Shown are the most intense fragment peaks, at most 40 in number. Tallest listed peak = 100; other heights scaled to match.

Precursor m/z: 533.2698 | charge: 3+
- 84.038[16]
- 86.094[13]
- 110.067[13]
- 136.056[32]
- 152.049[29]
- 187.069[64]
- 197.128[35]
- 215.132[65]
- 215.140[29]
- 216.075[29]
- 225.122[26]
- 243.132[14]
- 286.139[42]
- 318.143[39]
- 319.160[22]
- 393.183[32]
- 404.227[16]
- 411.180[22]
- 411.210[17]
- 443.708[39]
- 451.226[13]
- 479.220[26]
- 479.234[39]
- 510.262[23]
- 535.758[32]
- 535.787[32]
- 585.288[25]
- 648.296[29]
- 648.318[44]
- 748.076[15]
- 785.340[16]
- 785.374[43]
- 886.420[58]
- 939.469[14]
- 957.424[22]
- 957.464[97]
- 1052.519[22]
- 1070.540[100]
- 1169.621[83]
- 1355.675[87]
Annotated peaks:
m/z 404.23: y3 +TQR
m/z 648.30: y5 +DE
m/z 785.34: y6 +H
m/z 393.18: y6^2
m/z 443.71: y7^2 +T
m/z 957.42: y8 +A
m/z 479.22: y8^2
m/z 1070.54: y9 +L
m/z 535.76: y9^2
m/z 585.29: y10^2 +V
m/z 1355.68: y12 +GE
m/z 243.13: b2 +EI
m/z 648.32: b12^2
m/z 1052.52: y9-H2O
m/z 225.12: b2-H2O
m/z 411.18: b4-H2O
m/z 510.26: b5-H2O
m/z 215.14: a2
m/z 286.14: internal-GEV
m/z 86.09: imm(L/I)
Candidate sequences:
#1 EIGEVLATHDETQR: secure, 99%
Mods: none; Molecular formula: C66H108N20O26; Precursor error: +8.3 ppm; Backbone bonds with an ion: 9 of 13; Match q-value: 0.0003; Precursor neutral mass: 1596.788 Da; Residues whose order the peaks leave open: E1-I2, G3-E4, D10-E11, Q13-R14

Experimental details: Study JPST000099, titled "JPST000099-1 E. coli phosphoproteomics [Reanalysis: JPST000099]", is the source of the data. organism=Escherichia coli. For digestion, trypsin was used. Recorded on TripleTOF 5600.